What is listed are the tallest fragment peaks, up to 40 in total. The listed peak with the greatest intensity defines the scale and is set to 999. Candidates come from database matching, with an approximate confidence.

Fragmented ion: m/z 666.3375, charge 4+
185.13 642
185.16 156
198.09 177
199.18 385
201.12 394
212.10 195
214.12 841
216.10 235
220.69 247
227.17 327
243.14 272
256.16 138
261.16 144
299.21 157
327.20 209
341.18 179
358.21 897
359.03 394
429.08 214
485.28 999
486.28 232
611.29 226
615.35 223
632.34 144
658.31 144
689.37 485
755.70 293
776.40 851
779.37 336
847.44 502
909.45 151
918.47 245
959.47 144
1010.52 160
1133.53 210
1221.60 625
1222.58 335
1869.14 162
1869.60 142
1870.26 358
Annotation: 261.16 -> y2 | 358.21 -> y3 | 1010.52 -> y8 | 909.45 -> y16²⁺ | 755.70 -> y21³⁺ | 779.37 -> y22³⁺ | 214.12 -> b3 | 327.20 -> b4 | 485.28 -> b6 | 243.14 -> y2-H2O | 341.18 -> y3-NH3 | 658.31 -> y11-H2O²⁺ | 299.21 -> a4 | 198.09 -> ASG-H2O internal | 216.10 -> ASG internal | 256.16 -> AAL internal
Peptide: AAALASGCTVEIKGGAHDYYNVLPNK
Reliability: good
Modified residues: none
Monoisotopic mass: 2661.3221 Da
Precursor mass error: -0.4 ppm
Matched intensity: 40%
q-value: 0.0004
From protein: Xaa-Arg dipeptidase (PM20D2, Q8IYS1)
Species: Homo sapiens
Order taken from the database: G7-V10, E11-D18, Y19-L23, N25-K26

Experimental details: Organism(s): Homo sapiens. Sample conditions: strain: HEK293; material: cell lysate; extract: GFP-Trap affinity pull-down. Proteins were digested with trypsin. MS2 spectra: HCD, acquired on Q Exactive HF-X.